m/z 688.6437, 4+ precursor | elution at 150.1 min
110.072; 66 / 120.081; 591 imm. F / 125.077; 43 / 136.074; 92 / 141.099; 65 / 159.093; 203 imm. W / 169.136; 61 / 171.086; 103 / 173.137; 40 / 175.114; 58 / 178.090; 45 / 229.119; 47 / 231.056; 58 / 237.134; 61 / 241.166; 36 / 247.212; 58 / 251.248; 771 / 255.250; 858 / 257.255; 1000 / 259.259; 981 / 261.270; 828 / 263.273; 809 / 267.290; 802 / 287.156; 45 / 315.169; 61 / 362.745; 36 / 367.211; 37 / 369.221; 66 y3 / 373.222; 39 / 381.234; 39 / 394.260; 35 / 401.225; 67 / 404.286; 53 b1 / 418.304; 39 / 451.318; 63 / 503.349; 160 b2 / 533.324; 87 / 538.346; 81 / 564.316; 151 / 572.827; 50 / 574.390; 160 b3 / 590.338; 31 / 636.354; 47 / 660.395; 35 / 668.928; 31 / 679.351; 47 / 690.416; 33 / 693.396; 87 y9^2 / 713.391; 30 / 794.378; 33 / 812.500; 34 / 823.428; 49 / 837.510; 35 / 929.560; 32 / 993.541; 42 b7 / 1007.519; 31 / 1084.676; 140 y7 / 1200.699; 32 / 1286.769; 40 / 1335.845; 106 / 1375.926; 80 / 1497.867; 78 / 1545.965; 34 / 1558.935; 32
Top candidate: (+304.21)-VVAC(+57.02)TSAFLLWDPSK(+304.21)VPPR
ID confidence: 0.90
Mods: a TMTpro tag on the N-terminus, carbamidomethylation on C4 and a TMTpro tag on K15
Formula: C115[13C]14H205N27[15N]4O32S
Monoisotopic mass: 2750.5439 Da
Mass error: +0.7 ppm
Bonds covered: 7 of 18
Species: Cricetulus griseus
Observed mass: 2750.546 Da

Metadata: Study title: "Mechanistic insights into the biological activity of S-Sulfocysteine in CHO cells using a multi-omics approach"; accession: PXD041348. The sample was obtained from Cricetulus griseus. Experimental condition: run type: fraction series; strain: CHO-K1 GS; material: cells; extract: tryptic peptides, high pH reversed-phase fraction; fraction: fraction 4. The peptides result from digestion with trypsin. The instrument in this experiment was timsTOF Pro.